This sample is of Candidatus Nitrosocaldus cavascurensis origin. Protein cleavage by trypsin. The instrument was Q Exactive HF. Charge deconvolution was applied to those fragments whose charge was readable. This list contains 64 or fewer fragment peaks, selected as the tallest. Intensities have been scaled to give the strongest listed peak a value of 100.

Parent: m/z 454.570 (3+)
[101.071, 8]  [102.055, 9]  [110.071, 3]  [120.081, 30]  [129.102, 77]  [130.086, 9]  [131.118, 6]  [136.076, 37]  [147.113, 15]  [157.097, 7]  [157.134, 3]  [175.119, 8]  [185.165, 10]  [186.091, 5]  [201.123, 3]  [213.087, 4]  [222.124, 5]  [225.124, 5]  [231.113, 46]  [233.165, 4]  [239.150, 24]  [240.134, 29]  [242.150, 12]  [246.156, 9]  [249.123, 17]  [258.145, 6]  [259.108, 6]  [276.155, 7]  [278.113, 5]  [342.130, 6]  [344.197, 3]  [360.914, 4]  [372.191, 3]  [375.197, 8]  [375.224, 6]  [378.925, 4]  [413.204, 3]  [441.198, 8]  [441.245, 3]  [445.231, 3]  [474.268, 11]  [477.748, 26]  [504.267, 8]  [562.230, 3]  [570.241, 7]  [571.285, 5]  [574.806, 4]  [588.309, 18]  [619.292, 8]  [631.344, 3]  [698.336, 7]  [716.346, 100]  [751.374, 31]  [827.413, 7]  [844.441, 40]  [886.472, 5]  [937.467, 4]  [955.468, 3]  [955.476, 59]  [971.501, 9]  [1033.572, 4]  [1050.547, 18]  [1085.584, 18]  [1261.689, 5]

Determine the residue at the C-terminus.
Lysine, symbol K.

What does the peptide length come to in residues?
Residue count: 11.

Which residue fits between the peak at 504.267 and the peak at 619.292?
The peaks are 115.025 apart, matching aspartate (D) with residue mass 115.027.

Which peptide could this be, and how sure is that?
1) EFIQKPDEVEK: 0.99

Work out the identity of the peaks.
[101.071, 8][immonium Q]  [102.055, 9][a1]  [110.071, 3][unassigned]  [120.081, 30][immonium F]  [129.102, 77][y1-H2O]  [130.086, 9][y1-NH3]  [131.118, 6][unassigned]  [136.076, 37][unassigned]  [147.113, 15][y1]  [157.097, 7][unassigned]  [157.134, 3][unassigned]  [175.119, 8][unassigned]  [185.165, 10][unassigned]  [186.091, 5][unassigned]  [201.123, 3][unassigned]  [213.087, 4][int. PD]  [222.124, 5][unassigned]  [225.124, 5][unassigned]  [231.113, 46][unassigned]  [233.165, 4][unassigned]  [239.150, 24][unassigned]  [240.134, 29][unassigned]  [242.150, 12][int. IQ]  [246.156, 9][unassigned]  [249.123, 17][a2]  [258.145, 6][y2-H2O]  [259.108, 6][b2-H2O]  [276.155, 7][y2]  [278.113, 5][unassigned]  [342.130, 6][int. PDE]  [344.197, 3][unassigned]  [360.914, 4][unassigned]  [372.191, 3][b3-H2O]  [375.197, 8][unassigned]  [375.224, 6][y3]  [378.925, 4][unassigned]  [413.204, 3][unassigned]  [441.198, 8][int. PDEV]  [441.245, 3][unassigned]  [445.231, 3][unassigned]  [474.268, 11][unassigned]  [477.748, 26][y8-H2O++]  [504.267, 8][y4]  [562.230, 3][unassigned]  [570.241, 7][int. PDEVE]  [571.285, 5][unassigned]  [574.806, 4][unassigned]  [588.309, 18][unassigned]  [619.292, 8][y5]  [631.344, 3][unassigned]  [698.336, 7][y6-H2O]  [716.346, 100][y6]  [751.374, 31][unassigned]  [827.413, 7][y7-NH3]  [844.441, 40][y7]  [886.472, 5][unassigned]  [937.467, 4][unassigned]  [955.468, 3][unassigned]  [955.476, 59][y8-NH3]  [971.501, 9][unassigned]  [1033.572, 4][unassigned]  [1050.547, 18][unassigned]  [1085.584, 18][y9]  [1261.689, 5][unassigned]